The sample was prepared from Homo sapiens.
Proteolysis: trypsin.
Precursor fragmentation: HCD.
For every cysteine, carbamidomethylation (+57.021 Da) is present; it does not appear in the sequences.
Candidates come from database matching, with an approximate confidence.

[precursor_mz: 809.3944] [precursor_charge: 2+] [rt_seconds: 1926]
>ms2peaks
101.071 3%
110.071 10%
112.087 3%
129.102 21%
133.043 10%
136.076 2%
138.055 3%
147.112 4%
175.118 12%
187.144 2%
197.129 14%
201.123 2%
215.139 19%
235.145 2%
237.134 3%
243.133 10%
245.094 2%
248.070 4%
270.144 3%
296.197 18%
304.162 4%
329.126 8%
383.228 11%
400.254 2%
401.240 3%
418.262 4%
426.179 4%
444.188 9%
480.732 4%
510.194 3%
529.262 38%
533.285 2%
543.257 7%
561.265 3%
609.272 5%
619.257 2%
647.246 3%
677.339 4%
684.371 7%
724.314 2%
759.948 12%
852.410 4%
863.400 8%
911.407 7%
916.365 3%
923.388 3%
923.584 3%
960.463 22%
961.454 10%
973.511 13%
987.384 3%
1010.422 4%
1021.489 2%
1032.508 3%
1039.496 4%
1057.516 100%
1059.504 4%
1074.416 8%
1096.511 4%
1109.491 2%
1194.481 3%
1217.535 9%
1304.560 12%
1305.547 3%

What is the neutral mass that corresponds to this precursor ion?
1616.774 Da; that is (m/z − 1.00728) times 2.

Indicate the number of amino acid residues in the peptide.
16 amino acid residues.

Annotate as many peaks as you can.
147.112 (y1 +K), 533.285 (y5), 677.339 (y7 +GS), 863.400 (y9 +GE), 960.463 (y10 +P), 480.732 (y10++), 1057.516 (y11 +P), 529.262 (y11++), 1217.535 (y12 +C), 609.272 (y12++), 1304.560 (y13 +S), 215.139 (b2 +LT), 401.240 (b4 +VS), 561.265 (b5 +C), 129.102 (y1-H2O), 1039.496 (y11-H2O), 197.129 (b2-H2O), 296.197 (b3-H2O), 383.228 (b4-H2O), 543.257 (b5-H2O), 187.144 (a2), 201.123 (internal TV), 248.070 (internal SC), 444.188 (internal VSCP), 133.043 (imm. C(cam))

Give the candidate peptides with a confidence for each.
LTVSCPPGEGSETGVK
Assignment confidence: 99%